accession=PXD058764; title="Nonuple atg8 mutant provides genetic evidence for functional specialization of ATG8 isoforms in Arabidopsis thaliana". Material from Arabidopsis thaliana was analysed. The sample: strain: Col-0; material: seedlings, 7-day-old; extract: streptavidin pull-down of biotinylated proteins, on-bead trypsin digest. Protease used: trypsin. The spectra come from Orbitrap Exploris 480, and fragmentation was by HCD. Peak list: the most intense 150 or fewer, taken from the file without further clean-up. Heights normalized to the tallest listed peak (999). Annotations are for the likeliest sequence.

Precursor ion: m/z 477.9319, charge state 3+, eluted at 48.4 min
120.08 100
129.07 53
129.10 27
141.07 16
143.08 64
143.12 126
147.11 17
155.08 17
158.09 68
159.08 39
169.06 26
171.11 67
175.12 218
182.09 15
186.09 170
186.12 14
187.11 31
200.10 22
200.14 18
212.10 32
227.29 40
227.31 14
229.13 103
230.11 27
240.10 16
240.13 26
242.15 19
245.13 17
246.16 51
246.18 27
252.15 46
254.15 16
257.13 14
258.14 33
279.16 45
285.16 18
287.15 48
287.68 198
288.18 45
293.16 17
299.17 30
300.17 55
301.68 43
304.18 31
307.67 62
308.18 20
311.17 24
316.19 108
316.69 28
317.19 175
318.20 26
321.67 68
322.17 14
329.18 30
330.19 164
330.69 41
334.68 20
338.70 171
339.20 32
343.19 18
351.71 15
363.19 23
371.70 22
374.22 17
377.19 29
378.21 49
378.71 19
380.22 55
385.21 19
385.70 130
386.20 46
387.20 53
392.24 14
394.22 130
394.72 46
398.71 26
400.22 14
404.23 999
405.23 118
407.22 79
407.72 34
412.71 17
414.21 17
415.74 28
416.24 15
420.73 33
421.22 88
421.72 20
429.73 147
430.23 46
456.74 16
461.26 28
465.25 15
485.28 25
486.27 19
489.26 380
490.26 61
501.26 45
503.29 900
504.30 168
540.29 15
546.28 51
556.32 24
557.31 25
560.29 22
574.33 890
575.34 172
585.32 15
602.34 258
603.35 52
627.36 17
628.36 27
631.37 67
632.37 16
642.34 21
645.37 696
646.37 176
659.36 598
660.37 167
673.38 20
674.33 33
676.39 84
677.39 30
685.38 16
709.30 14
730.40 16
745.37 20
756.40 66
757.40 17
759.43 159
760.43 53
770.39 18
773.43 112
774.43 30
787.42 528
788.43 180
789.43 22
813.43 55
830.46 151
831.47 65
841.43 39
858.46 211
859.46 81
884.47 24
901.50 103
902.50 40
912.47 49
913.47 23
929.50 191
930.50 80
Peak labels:
y1: 175.12
y2: 246.16
y3: 317.19
y4: 404.23
y5: 503.29
y5^2+: 252.15
y6: 574.33
y7: 645.37
y8: 773.43
b2: 304.18
b4: 489.26
b4^2+: 245.13
b5: 602.34
b5^2+: 301.68
b6: 659.36
b6^2+: 330.19
b7: 787.42
b7^2+: 394.22
b8: 858.46
b8^2+: 429.73
b9: 929.50
b9^2+: 465.25
y1-17: 158.09
y2-17: 229.13
y3-17: 300.17
y4-17: 387.20
y5-18: 485.28
y5-17: 486.27
y6-18: 556.32
y7-18: 627.36
y8-17: 756.40
y8-18^2+: 378.21
y9-17: 813.43
b2-17: 287.15
b5-17: 585.32
b5-17^2+: 293.16
b6-17: 642.34
b6-17^2+: 321.67
b7-17: 770.39
b7-18^2+: 385.21
b7-17^2+: 385.70
b8-17: 841.43
b8-18^2+: 420.73
b8-17^2+: 421.22
b9-17: 912.47
b9-17^2+: 456.74
a4: 461.26
a6: 631.37
a7: 759.43
a8: 830.46
a9: 901.50
int(SA-18): 141.07
int(AA): 143.08
int(LG-28): 143.12
int(SA): 159.08
int(LG): 171.11
int(AN): 186.09
int(VS): 187.11
int(QA): 200.10
int(SAA-18): 212.10
int(SAA): 230.11
int(AVS-18): 240.13
int(AAV): 242.15
int(GQA): 257.13
int(AVS): 258.14
int(ANL): 299.17
int(AAVS): 329.18
immonium F: 120.08
y3 M+1: 318.20
b6-17^2+ M+1: 322.17
b6^2+ M+1: 330.69
y8-18^2+ M+1: 378.71
b7-17^2+ M+1: 386.20
b7^2+ M+1: 394.72
y4 M+1: 405.23
b8-17^2+ M+1: 421.72
b8^2+ M+1: 430.23
b4 M+1: 490.26
y5 M+1: 504.30
y6 M+1: 575.34
b5 M+1: 603.35
a6 M+1: 632.37
y7 M+1: 646.37
b6 M+1: 660.37
y8-17 M+1: 757.40
a7 M+1: 760.43
y8 M+1: 774.43
b7 M+1: 788.43
b7 M+2: 789.43
a8 M+1: 831.47
b8 M+1: 859.46
a9 M+1: 902.50
b9-17 M+1: 913.47
b9 M+1: 930.50
Putative peptide: FRANLGQAAVSAAR (0.99)
Modified residues: none
Formula: C61H102N22O18
Monoisotopic mass: 1430.7742 Da
Bond coverage: 11 of 13
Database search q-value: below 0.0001
Stretches of unproven order: F1-R2, A3-N4